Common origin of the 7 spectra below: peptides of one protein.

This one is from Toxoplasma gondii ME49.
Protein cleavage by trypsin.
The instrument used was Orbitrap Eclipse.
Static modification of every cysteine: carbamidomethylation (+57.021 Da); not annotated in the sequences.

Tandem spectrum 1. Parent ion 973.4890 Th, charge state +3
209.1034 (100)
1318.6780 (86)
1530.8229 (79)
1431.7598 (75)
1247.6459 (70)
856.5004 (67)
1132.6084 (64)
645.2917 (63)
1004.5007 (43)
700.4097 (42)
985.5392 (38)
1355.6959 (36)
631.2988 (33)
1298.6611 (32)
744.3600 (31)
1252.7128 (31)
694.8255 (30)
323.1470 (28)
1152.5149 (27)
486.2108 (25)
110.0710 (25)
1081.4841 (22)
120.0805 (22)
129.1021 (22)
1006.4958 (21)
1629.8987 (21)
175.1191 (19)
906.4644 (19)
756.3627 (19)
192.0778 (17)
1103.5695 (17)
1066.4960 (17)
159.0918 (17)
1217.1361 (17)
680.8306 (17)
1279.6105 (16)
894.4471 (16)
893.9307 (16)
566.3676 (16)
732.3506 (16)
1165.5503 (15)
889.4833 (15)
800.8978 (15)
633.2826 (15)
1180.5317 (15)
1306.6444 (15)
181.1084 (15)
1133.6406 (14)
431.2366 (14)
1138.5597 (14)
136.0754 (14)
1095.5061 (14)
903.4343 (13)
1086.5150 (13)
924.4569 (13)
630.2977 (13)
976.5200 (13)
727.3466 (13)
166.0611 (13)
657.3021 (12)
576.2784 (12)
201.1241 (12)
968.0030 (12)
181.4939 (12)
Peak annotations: {"175.1191": "y1 +R", "431.2366": "y3 +QQ", "700.4097": "y6 +GVL", "856.5004": "y8 +GV", "985.5392": "y9 +E", "1132.6084": "y10 +F", "1247.6459": "y11 +D", "1318.6780": "y12 +A", "1431.7598": "y13 +L", "1530.8229": "y14 +V", "1629.8987": "y15 +V", "1217.1361": "y22++", "1298.6611": "y23++ +Y", "1355.6959": "y24++ +N", "209.1034": "b2 +AH", "323.1470": "b3 +N", "486.2108": "b4 +Y", "633.2826": "b5 +F", "732.3506": "b6 +V", "1095.5061": "b9 +TFD", "1152.5149": "b10 +G", "645.2917": "b11++ +H", "694.8255": "b12++ +V", "744.3600": "b13++ +V", "800.8978": "b14++ +L", "893.9307": "b16++ +AD", "1138.5597": "b21++", "181.1084": "a2", "201.1241": "internal-VT", "110.0710": "immonium H", "120.0805": "immonium F", "136.0754": "immonium Y"}
Matches:
* AHNYFVTFDGHVVLADFEGVGVLQQR	99%

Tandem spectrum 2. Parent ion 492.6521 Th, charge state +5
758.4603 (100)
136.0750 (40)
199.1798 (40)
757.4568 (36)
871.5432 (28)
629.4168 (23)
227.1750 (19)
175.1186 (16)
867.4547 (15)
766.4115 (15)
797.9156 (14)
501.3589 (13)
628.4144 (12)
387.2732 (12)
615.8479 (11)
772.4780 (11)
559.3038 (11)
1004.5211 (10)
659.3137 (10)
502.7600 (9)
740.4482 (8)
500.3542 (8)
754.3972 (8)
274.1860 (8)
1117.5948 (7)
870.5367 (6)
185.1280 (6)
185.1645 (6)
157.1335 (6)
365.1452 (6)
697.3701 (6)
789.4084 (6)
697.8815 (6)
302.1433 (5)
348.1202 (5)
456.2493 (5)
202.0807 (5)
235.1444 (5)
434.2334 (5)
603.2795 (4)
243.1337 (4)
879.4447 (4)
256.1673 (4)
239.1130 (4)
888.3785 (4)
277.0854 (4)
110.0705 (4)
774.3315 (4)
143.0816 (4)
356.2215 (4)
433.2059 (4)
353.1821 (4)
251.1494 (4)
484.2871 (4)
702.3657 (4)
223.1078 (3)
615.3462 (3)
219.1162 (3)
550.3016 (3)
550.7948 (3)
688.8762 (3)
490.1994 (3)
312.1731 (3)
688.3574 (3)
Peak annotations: {"175.1186": "y1 +R", "312.1731": "y2 +H", "766.4115": "y6", "867.4547": "y7 +T", "434.2334": "y7++", "1004.5211": "y8 +H", "502.7600": "y8++", "1117.5948": "y9 +L", "559.3038": "y9++", "615.8479": "y10++ +I", "697.3701": "y11++ +Y", "754.3972": "y12++ +N", "797.9156": "y13++ +S", "879.4447": "y14++ +Y", "185.1280": "b2 +LA", "256.1673": "b3 +A", "456.2493": "b5 +AE", "603.2795": "b6 +M[Oxidation]", "550.3016": "y9-H2O++", "550.7948": "y9-NH3++", "688.8762": "y11-NH3++", "789.4084": "y13-NH3++", "157.1335": "a2", "348.1202": "internal-AEM[Oxidation]", "365.1452": "internal-YSN", "110.0705": "immonium H", "136.0750": "immonium Y"}
Matches:
* LAAAEM[Oxidation]VYSNYILHTHGFLHR	99%

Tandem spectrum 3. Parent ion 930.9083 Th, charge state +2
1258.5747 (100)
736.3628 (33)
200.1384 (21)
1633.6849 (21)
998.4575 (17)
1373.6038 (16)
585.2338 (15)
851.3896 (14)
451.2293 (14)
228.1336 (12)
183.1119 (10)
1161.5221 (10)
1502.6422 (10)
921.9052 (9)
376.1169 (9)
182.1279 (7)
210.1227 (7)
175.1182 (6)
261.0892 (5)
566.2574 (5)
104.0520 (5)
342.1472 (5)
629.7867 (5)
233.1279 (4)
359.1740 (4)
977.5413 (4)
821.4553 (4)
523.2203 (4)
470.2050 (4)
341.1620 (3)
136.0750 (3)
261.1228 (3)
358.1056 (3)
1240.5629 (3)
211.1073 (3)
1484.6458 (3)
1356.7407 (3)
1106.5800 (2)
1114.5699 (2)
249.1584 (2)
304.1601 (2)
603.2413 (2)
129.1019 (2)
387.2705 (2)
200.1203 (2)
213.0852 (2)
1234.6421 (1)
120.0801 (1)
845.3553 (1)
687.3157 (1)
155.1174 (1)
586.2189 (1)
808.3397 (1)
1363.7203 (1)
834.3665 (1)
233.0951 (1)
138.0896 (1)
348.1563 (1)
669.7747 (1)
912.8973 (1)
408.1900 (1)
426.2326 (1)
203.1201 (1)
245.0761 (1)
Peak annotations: {"175.1182": "y1 +R", "304.1601": "y2 +E", "451.2293": "y3 +F", "566.2574": "y4 +D", "736.3628": "y6 +GI", "851.3896": "y7 +D", "998.4575": "y8 +F", "1161.5221": "y9 +Y", "1258.5747": "y10 +P", "629.7867": "y10++", "1373.6038": "y11 +D", "1502.6422": "y12 +E", "1633.6849": "y13 +M", "228.1336": "b2 +QV", "359.1740": "b3 +M", "603.2413": "b5 +ED", "834.3665": "y7-NH3", "1240.5629": "y10-H2O", "1484.6458": "y12-H2O", "808.3397": "y13-H2O++", "210.1227": "b2-H2O", "211.1073": "b2-NH3", "341.1620": "b3-H2O", "342.1472": "b3-NH3", "470.2050": "b4-H2O", "585.2338": "b5-H2O", "586.2189": "b5-NH3", "845.3553": "b7-H2O", "200.1384": "a2", "921.9052": "precursor-H2O++", "213.0852": "internal-DP", "233.0951": "internal-ME-CO", "233.1279": "internal-PY-CO", "245.0761": "internal-ED", "261.0892": "internal-ME", "261.1228": "internal-PY", "358.1056": "internal-MED-H2O", "376.1169": "internal-MED", "408.1900": "internal-PYF", "523.2203": "internal-DPYF", "104.0520": "immonium M", "120.0801": "immonium F", "136.0750": "immonium Y"}
Matches:
* QVMEDPYFDGIDFER	99%

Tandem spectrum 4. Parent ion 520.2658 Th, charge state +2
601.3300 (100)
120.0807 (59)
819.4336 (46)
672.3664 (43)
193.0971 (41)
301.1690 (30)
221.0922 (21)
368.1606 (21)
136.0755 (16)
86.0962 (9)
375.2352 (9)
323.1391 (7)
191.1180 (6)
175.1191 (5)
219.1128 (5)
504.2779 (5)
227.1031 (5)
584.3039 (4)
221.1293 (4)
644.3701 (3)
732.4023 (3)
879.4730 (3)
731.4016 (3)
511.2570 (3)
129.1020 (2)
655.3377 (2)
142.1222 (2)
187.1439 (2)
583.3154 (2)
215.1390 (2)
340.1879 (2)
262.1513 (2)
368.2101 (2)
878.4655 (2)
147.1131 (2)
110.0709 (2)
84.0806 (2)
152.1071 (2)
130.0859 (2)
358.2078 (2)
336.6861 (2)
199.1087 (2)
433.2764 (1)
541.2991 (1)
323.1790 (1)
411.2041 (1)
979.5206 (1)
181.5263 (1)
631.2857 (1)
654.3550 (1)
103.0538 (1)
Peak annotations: {"175.1191": "y1 +R", "262.1513": "y2 +S", "375.2352": "y3 +L", "504.2779": "y4 +E", "601.3300": "y5 +P", "301.1690": "y5++", "672.3664": "y6 +A", "336.6861": "y6++", "819.4336": "y7 +F", "221.0922": "b2 +GY", "368.1606": "b3 +F", "358.2078": "y3-NH3", "583.3154": "y5-H2O", "584.3039": "y5-NH3", "654.3550": "y6-H2O", "655.3377": "y6-NH3", "193.0971": "a2", "511.2570": "precursor-H2O++", "191.1180": "internal-FA-CO", "199.1087": "internal-PE-CO", "219.1128": "internal-FA", "227.1031": "internal-PE", "340.1879": "internal-PEL", "86.0962": "immonium L/I", "120.0807": "immonium F", "136.0755": "immonium Y"}
Matches:
* GYFAPELSR	99%

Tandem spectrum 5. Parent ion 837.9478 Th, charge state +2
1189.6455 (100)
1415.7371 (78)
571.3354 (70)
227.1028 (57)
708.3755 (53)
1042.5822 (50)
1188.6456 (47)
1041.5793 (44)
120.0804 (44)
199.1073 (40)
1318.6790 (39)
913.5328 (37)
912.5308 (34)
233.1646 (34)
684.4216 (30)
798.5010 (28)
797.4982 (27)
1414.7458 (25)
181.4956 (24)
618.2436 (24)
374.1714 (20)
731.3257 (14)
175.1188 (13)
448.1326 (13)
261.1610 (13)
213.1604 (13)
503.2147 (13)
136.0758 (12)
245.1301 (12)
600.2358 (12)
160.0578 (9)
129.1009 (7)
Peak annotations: {"175.1188": "y1 +R", "571.3354": "y4 +PWL", "684.4216": "y5 +L", "797.4982": "y6 +I", "912.5308": "y7 +D", "1041.5793": "y8 +E", "1188.6456": "y9 +F", "1414.7458": "y11 +PE", "261.1610": "b2 +LF", "233.1646": "a2", "374.1714": "internal-FPE", "503.2147": "internal-PEFE", "618.2436": "internal-PEFED", "731.3257": "internal-PEFEDI", "120.0804": "immonium F", "913.5328": "y7 13C", "1042.5822": "y8 13C"}
Matches:
* LFPEFEDILPWLR	99%

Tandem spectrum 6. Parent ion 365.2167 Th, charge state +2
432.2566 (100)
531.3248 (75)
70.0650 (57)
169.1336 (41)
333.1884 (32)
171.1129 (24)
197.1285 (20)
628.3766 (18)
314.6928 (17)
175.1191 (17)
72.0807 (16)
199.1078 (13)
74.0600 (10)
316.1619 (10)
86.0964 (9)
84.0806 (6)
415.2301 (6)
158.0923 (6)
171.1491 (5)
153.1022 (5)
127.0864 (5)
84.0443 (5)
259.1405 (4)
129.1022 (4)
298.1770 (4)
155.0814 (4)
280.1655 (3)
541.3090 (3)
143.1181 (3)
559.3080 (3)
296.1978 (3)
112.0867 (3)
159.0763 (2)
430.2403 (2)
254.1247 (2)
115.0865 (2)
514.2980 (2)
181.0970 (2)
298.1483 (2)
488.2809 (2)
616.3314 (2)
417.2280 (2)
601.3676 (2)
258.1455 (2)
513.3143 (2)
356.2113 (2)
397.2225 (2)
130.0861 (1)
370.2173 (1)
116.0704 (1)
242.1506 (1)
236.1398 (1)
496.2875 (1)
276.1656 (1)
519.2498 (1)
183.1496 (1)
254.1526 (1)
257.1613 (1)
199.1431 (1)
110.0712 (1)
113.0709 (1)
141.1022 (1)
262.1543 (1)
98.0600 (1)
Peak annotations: {"175.1191": "y1 +R", "276.1656": "y2 +T", "333.1884": "y3 +G", "432.2566": "y4 +V", "531.3248": "y5 +V", "628.3766": "y6 +P", "314.6928": "y6++", "199.1078": "b2 +TP", "298.1770": "b3 +V", "158.0923": "y1-NH3", "259.1405": "y2-NH3", "316.1619": "y3-NH3", "415.2301": "y4-NH3", "513.3143": "y5-H2O", "514.2980": "y5-NH3", "257.1613": "y5-H2O++", "181.0970": "b2-H2O", "280.1655": "b3-H2O", "74.0600": "a1", "171.1129": "a2", "356.2113": "precursor-H2O++", "159.0763": "internal-GT", "169.1336": "internal-PV-CO", "171.1491": "internal-VV-CO", "197.1285": "internal-PV", "199.1431": "internal-VV", "258.1455": "internal-VGT", "296.1978": "internal-PVV", "70.0650": "immonium P", "72.0807": "immonium V", "112.0867": "immonium R-NH3"}
Matches:
* TPVVGTR	99%

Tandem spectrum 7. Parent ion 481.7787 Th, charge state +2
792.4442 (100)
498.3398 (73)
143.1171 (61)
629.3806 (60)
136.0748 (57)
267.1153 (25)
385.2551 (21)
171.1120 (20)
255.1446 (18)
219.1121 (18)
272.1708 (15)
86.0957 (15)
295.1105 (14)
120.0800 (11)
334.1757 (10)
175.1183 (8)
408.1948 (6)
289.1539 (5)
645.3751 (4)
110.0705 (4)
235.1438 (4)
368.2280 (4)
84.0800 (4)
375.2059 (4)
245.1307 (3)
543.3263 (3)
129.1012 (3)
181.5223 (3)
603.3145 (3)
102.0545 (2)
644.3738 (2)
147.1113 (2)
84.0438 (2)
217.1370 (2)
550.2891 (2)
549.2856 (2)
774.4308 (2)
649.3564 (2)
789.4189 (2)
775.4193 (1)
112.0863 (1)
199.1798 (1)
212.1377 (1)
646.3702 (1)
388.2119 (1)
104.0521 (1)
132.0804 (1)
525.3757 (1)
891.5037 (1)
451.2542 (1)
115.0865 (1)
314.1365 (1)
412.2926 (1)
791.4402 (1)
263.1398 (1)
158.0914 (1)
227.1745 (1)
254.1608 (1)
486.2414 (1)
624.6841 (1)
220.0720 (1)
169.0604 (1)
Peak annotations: {"175.1183": "y1 +R", "272.1708": "y2 +P", "385.2551": "y3 +L", "498.3398": "y4 +I", "629.3806": "y5 +M", "792.4442": "y6 +Y", "891.5037": "y7 +V", "171.1120": "b2 +AV", "334.1757": "b3 +Y", "158.0914": "y1-NH3", "254.1608": "y2-H2O", "255.1446": "y2-NH3", "368.2280": "y3-NH3", "775.4193": "y6-NH3", "388.2119": "y6-NH3++", "143.1171": "a2", "199.1798": "internal-IL-CO", "217.1370": "internal-MI-CO", "227.1745": "internal-IL", "235.1438": "internal-VY-CO", "245.1307": "internal-MI", "263.1398": "internal-VY", "267.1153": "internal-YM-CO", "295.1105": "internal-YM", "408.1948": "internal-YMI", "86.0957": "immonium L/I", "104.0521": "immonium M", "112.0863": "immonium R-NH3", "136.0748": "immonium Y"}
Matches:
* AVYMILPR	99%

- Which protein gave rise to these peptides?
  Serine/threonine-protein kinase WNG1 (ROP35, A0A7J6K7Y0).

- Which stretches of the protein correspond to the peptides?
  LFPEFEDILPWLR (349-361), AVYMILPR (438-445), LAAAEMVYSNYILHTHGFLHR (465-485), AHNYFVTFDGHVVLADFEGVGVLQQR (489-514), TPVVGTR (515-521), GYFAPELSR (522-530), QVMEDPYFDGIDFER (586-600).

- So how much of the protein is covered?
  That is 99 of 640 residues, so 15%.